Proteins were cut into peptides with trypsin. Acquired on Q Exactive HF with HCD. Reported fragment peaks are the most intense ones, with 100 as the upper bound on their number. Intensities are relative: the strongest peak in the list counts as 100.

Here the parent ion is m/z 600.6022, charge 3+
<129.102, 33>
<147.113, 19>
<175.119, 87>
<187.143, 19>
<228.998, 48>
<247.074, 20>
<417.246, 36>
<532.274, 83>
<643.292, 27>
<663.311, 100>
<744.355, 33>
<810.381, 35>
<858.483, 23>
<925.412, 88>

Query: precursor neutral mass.
It is 1798.785 Da, since (m/z − 1.00728) × 3 gives that value.

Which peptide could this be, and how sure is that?
  GKDDVGATMDFMDLER (very strong)

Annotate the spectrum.
175.119: y1
417.246: y3
532.274: y4
663.311: y5
810.381: y6
925.412: y7
744.355: b8
247.074: int. MD